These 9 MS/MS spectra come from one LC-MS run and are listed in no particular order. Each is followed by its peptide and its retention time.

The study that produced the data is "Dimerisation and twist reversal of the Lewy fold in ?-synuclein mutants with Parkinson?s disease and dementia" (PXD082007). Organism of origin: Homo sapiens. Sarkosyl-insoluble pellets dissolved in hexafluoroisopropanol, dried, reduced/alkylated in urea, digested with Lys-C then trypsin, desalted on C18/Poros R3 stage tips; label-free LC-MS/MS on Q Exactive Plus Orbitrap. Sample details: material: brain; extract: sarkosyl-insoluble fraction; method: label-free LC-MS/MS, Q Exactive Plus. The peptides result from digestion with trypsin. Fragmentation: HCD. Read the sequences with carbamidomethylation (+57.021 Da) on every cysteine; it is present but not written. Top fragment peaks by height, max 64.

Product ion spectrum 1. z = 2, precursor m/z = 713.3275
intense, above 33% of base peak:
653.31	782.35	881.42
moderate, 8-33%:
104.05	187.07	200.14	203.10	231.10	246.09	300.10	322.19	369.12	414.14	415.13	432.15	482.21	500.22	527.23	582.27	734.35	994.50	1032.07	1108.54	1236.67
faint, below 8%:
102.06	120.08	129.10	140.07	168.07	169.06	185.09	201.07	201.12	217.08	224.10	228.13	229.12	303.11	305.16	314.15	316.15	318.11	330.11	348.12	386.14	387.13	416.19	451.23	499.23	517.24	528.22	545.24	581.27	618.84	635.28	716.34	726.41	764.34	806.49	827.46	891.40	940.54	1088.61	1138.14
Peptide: EGMNIVEAMERF
Confidence: high, 99%
Other possibilities: n/a
Ions assigned:
| m/z | ion |
|---|---|
| 322.19 | y2 |
| 451.23 | y3 |
| 582.27 | y4 |
| 653.31 | y5 |
| 782.35 | y6 |
| 881.42 | y7 |
| 994.50 | y8 |
| 1108.54 | y9 |
| 187.07 | b2 |
| 318.11 | b3 |
| 432.15 | b4 |
| 545.24 | b5 |
| 305.16 | y2-NH3 |
| 764.34 | y6-H2O |
| 169.06 | b2-H2O |
| 300.10 | b3-H2O |
| 414.14 | b4-H2O |
| 415.13 | b4-NH3 |
| 527.23 | b5-H2O |
| 102.06 | a1 |
| 517.24 | a5 |
| 200.14 | internal NI-CO |
| 201.12 | internal VE-CO |
| 228.13 | internal NI |
| 229.12 | internal VE |
| 246.09 | internal MN |
| 303.11 | internal GMN |
| 416.19 | internal GMNI |
| 104.05 | immonium M |
| 120.08 | immonium F |
Eluted at 148.2 min

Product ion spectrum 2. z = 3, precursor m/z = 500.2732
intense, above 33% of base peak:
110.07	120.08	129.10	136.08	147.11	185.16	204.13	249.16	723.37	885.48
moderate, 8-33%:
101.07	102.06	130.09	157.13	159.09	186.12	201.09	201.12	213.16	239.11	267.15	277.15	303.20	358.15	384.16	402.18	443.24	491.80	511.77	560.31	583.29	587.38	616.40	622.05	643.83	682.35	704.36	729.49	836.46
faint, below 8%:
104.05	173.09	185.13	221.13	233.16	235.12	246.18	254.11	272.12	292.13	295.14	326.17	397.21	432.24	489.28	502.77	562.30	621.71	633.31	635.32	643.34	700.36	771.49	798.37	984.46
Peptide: VIYTHPEVAWVGK
Confidence: high, 99%
Other possibilities: n/a
Ions assigned:
| m/z | ion |
|---|---|
| 147.11 | y1 |
| 204.13 | y2 |
| 303.20 | y3 |
| 489.28 | y4 |
| 560.31 | y5 |
| 885.48 | y8 |
| 443.24 | y8++ |
| 511.77 | y9++ |
| 562.30 | y10++ |
| 643.83 | y11++ |
| 700.36 | y12++ |
| 213.16 | b2 |
| 129.10 | y1-H2O |
| 130.09 | y1-NH3 |
| 186.12 | y2-H2O |
| 502.77 | y9-H2O++ |
| 635.32 | y11-NH3++ |
| 185.16 | a2 |
| 235.12 | internal HP |
| 239.11 | internal TH |
| 249.16 | internal IY-CO |
| 277.15 | internal IY |
| 326.17 | internal PEV |
| 384.16 | internal YTH-H2O |
| 397.21 | internal PEVA |
| 402.18 | internal YTH |
| 583.29 | internal PEVAW |
| 682.35 | internal PEVAWV |
| 102.06 | immonium E |
| 110.07 | immonium H |
| 136.08 | immonium Y |
| 159.09 | immonium W |
Eluted at 104.0 min

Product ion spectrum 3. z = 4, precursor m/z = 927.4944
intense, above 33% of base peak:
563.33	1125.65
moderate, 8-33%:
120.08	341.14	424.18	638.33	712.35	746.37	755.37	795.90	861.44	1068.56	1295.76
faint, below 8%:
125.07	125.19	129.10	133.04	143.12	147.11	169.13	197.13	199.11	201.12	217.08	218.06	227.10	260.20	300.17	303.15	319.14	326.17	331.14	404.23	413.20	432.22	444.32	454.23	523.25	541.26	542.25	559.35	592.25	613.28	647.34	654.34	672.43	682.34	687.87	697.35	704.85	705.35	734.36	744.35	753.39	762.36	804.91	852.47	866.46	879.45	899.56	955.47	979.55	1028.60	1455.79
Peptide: TDPVEAVKDIPDGATVLVGGFGLCGIPENLIDALLK
Confidence: high, 99%
Other possibilities: n/a
Ions assigned:
| m/z | ion |
|---|---|
| 147.11 | y1 |
| 260.20 | y2 |
| 444.32 | y4 |
| 559.35 | y5 |
| 672.43 | y6 |
| 899.56 | y8 |
| 1028.60 | y9 |
| 1125.65 | y10 |
| 563.33 | y10++ |
| 1295.76 | y12 |
| 1455.79 | y13 |
| 217.08 | b2 |
| 413.20 | b4 |
| 542.25 | b5 |
| 613.28 | b6 |
| 712.35 | b7 |
| 955.47 | b9 |
| 1068.56 | b10 |
| 704.85 | b14++ |
| 755.37 | b15++ |
| 804.91 | b16++ |
| 129.10 | y1-H2O |
| 746.37 | b15-H2O++ |
| 795.90 | b16-H2O++ |
| 169.13 | internal PV-CO |
| 197.13 | internal PV |
| 199.11 | internal PE-CO |
| 201.12 | internal TV |
| 218.06 | internal CG |
| 227.10 | internal PE |
| 319.14 | internal GGFG |
| 326.17 | internal PVE |
| 331.14 | internal GLC |
| 341.14 | internal PEN |
| 454.23 | internal IPEN |
| 541.26 | internal PDGATV |
| 682.34 | internal PENLID |
| 120.08 | immonium F |
| 133.04 | immonium C(cam) |
| 705.35 | b14++ M+1 |
Eluted at 149.7 min

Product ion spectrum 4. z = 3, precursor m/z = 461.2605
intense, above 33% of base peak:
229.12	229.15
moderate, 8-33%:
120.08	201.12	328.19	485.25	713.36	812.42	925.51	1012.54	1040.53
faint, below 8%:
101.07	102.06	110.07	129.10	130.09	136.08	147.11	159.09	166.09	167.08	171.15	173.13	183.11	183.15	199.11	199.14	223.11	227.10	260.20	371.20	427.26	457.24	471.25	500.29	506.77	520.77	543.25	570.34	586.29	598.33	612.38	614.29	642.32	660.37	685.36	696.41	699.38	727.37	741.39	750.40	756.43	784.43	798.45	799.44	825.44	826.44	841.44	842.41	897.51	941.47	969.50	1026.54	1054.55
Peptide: VEVVEERQAIPL
Confidence: high, 99%
Other possibilities: n/a
Ions assigned:
| m/z | ion |
|---|---|
| 229.15 | y2 |
| 229.12 | b2 |
| 328.19 | b3 |
| 427.26 | b4 |
| 841.44 | b7 |
| 969.50 | b8 |
| 485.25 | b8++ |
| 1040.53 | b9 |
| 520.77 | b9++ |
| 201.12 | a2 |
| 1012.54 | a9 |
| 171.15 | internal VV-CO |
| 199.14 | internal VV |
| 101.07 | immonium Q |
| 102.06 | immonium E |
Eluted at 118.6 min

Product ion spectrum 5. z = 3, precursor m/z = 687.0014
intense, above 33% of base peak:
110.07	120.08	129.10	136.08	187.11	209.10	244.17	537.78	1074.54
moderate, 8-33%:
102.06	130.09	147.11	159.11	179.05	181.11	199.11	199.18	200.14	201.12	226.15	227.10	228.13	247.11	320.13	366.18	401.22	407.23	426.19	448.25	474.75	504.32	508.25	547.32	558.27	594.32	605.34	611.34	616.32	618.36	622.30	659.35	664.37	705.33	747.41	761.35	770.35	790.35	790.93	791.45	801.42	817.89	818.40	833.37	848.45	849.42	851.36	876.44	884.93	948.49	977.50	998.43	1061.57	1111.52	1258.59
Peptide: HAEGLNNDFIFHGSIYPK
Confidence: fairly high, 90%
Other possibilities: n/a
Ions assigned:
| m/z | ion |
|---|---|
| 147.11 | y1 |
| 244.17 | y2 |
| 407.23 | y3 |
| 664.37 | y6 |
| 801.42 | y7 |
| 401.22 | y7++ |
| 948.49 | y8 |
| 474.75 | y8++ |
| 1061.57 | y9 |
| 209.10 | b2 |
| 508.25 | b5 |
| 622.30 | b6 |
| 851.36 | b8 |
| 426.19 | b8++ |
| 998.43 | b9 |
| 1111.52 | b10 |
| 1258.59 | b11 |
| 770.35 | b14++ |
| 129.10 | y1-H2O |
| 130.09 | y1-NH3 |
| 226.15 | y2-H2O |
| 320.13 | b3-H2O |
| 761.35 | b14-H2O++ |
| 817.89 | b15-H2O++ |
| 181.11 | a2 |
| 200.14 | internal LN-CO |
| 201.12 | internal SI |
| 228.13 | internal LN |
| 102.06 | immonium E |
| 110.07 | immonium H |
| 120.08 | immonium F |
| 136.08 | immonium Y |
Eluted at 135.2 min

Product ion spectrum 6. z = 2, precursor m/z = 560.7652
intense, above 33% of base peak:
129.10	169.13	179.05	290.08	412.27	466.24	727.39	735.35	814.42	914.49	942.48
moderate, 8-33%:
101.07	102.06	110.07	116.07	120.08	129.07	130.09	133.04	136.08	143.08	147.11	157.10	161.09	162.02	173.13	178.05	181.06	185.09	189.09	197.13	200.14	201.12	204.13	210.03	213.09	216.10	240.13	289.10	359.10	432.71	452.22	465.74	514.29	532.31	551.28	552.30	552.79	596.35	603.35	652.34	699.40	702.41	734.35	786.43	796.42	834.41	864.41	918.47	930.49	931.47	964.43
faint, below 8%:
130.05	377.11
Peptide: GVVRPSMSQC
Confidence: high, 99%
Other possibilities: n/a
Ions assigned:
| m/z | ion |
|---|---|
| 179.05 | y1 |
| 964.43 | y8 |
| 157.10 | b2 |
| 412.27 | b4 |
| 596.35 | b6 |
| 727.39 | b7 |
| 814.42 | b8 |
| 942.48 | b9 |
| 289.10 | y2-H2O |
| 290.08 | y2-NH3 |
| 377.11 | y3-NH3 |
| 796.42 | b8-H2O |
| 129.10 | a2 |
| 699.40 | a7 |
| 786.43 | a8 |
| 914.49 | a9 |
| 101.07 | immonium Q |
| 133.04 | immonium C(cam) |
Eluted at 33.5 min

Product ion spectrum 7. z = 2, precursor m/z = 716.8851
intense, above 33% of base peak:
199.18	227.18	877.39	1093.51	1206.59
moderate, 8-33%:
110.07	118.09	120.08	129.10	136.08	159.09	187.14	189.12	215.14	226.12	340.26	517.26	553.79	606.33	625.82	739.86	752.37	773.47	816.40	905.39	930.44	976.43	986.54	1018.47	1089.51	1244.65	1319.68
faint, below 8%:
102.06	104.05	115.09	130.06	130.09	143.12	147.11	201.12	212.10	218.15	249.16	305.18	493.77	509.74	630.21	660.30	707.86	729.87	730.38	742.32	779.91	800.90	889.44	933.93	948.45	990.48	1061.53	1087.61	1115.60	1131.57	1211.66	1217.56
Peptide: ILIYNRPNMEAV
Confidence: high, 99%
Other possibilities: n/a
Ions assigned:
| m/z | ion |
|---|---|
| 118.09 | y1 |
| 189.12 | y2 |
| 660.30 | y6 |
| 816.40 | y7 |
| 930.44 | y8 |
| 1093.51 | y9 |
| 1206.59 | y10 |
| 1319.68 | y11 |
| 227.18 | b2 |
| 340.26 | b3 |
| 773.47 | b6 |
| 1115.60 | b9 |
| 1244.65 | b10 |
| 199.18 | a2 |
| 1087.61 | a9 |
| 212.10 | internal PN |
| 102.06 | immonium E |
| 104.05 | immonium M |
| 136.08 | immonium Y |
Eluted at 121.0 min

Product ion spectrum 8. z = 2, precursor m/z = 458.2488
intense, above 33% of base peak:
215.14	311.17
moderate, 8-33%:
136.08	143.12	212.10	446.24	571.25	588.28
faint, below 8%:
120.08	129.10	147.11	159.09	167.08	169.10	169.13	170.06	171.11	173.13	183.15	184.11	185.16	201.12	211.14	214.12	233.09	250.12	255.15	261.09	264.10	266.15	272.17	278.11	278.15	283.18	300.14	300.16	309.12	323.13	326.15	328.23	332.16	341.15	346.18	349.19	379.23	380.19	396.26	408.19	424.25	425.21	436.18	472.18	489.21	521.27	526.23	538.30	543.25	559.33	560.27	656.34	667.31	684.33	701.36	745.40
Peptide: YNPNVLPV
Confidence: fairly high, 95%
Other possibilities: n/a
Ions assigned:
| m/z | ion |
|---|---|
| 215.14 | y2 |
| 278.11 | b2 |
| 489.21 | b4 |
| 588.28 | b5 |
| 701.36 | b6 |
| 261.09 | b2-NH3 |
| 472.18 | b4-NH3 |
| 571.25 | b5-NH3 |
| 684.33 | b6-NH3 |
| 250.12 | a2 |
| 183.15 | internal LP-CO |
| 184.11 | internal NP-CO |
| 211.14 | internal LP |
| 212.10 | internal NP |
| 214.12 | internal NV |
| 311.17 | internal PNV |
| 326.15 | internal NPN |
| 424.25 | internal PNVL |
| 425.21 | internal NPNV |
| 136.08 | immonium Y |
Eluted at 123.8 min

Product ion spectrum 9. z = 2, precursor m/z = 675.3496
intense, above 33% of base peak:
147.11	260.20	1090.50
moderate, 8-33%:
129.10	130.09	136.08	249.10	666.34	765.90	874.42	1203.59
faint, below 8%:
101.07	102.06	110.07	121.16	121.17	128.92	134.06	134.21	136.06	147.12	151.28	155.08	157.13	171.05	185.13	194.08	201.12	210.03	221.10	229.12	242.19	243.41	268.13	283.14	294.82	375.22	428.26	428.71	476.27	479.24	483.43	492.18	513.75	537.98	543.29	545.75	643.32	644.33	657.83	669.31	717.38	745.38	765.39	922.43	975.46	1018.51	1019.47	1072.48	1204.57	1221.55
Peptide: ALSRDTTETDLK
Confidence: high, 99%
Other possibilities: n/a
Ions assigned:
| m/z | ion |
|---|---|
| 147.11 | y1 |
| 260.20 | y2 |
| 375.22 | y3 |
| 476.27 | y4 |
| 922.43 | y8 |
| 185.13 | b2 |
| 428.26 | b4 |
| 543.29 | b5 |
| 644.33 | b6 |
| 745.38 | b7 |
| 874.42 | b8 |
| 975.46 | b9 |
| 1090.50 | b10 |
| 545.75 | b10++ |
| 1203.59 | b11 |
| 129.10 | y1-H2O |
| 130.09 | y1-NH3 |
| 242.19 | y2-H2O |
| 428.71 | b8-H2O++ |
| 479.24 | b9-H2O++ |
| 1072.48 | b10-H2O |
| 157.13 | a2 |
| 666.34 | parent-H2O++ |
| 201.12 | internal LS |
| 229.12 | internal DL |
| 102.06 | immonium E |
Eluted at 27.0 min